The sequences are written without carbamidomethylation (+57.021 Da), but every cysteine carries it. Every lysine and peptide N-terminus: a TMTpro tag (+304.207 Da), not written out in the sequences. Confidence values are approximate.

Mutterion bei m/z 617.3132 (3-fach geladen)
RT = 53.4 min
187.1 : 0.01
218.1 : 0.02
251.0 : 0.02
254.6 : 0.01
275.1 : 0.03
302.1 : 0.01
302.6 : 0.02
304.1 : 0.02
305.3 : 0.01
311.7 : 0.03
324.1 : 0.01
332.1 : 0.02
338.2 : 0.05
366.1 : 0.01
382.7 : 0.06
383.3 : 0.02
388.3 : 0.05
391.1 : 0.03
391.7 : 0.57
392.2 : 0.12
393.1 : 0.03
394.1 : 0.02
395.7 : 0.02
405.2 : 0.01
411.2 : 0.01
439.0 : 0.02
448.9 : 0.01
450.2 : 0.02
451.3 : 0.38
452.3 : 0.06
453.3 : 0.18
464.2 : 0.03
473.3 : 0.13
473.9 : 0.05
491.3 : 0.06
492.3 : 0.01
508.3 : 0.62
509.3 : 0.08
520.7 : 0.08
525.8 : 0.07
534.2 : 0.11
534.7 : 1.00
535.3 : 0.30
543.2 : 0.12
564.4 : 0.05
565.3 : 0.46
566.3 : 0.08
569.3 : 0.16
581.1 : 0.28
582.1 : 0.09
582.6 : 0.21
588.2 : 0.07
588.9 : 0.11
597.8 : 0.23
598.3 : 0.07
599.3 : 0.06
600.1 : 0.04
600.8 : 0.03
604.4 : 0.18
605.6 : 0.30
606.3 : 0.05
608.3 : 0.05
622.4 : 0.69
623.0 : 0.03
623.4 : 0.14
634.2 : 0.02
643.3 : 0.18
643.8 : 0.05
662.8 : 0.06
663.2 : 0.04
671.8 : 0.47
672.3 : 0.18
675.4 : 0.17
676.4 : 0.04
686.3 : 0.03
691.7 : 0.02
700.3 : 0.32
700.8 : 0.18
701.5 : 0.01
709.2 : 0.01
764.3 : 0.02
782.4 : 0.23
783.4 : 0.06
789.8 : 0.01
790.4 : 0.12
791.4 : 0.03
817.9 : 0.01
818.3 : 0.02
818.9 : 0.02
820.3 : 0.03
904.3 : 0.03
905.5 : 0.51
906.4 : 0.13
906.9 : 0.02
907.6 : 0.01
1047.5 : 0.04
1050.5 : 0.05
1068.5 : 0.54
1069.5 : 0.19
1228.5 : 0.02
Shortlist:
  GELADDYCGGGK, 99%
Calculated monoisotopic mass: 1848.9173 Da | Error: +0.2 ppm | Explained intensity: 65% | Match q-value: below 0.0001 | Precursor neutral mass: 1848.918 Da | Order not shown by the fragments: G1-L3
Explained peaks:
- b_7++, 534.7
- y_4+, 622.4
- y_2+, 508.3
- y_5++, 391.7
- b_7+, 1068.5
- b_6+, 905.5
- b_10++, 671.8
- y_3+, 565.3
- y_1+, 451.3
- b_11++, 700.3
- y_5+, 782.4
- b_7+ isotope, 1069.5
- b_3+, 604.4
- b_6++, 453.3
- b_9++, 643.3
- b_4+, 675.4
- b_6+ isotope, 906.4
- b_2-H2O+ or y_6++, 473.3
- b_5+, 790.4
- y_3+ isotope, 566.3
- y_2+ isotope, 509.3
- y_8++, 588.2
- b_7-H2O++, 525.8
- b_10-H2O++, 662.8
- y_5+ isotope, 783.4
- y_1+ isotope, 452.3
- b_7-H2O+, 1050.5
- b_4+ isotope, 676.4
- b_5+ isotope, 791.4
- y_4++, 311.7

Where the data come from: In terms of species, the sample is from Streptomyces formicae. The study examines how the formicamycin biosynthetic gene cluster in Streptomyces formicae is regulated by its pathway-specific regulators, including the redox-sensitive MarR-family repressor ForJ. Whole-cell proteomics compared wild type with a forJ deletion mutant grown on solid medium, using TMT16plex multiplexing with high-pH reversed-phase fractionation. Recorded for this sample: material: whole-cell biomass; medium: SFM agar; time: 5 days growth. For digestion, trypsin was used. Instrument = Orbitrap Eclipse; fragmentation = CID. Low-resolution MS/MS; allow 0.5 m/z on fragment masses.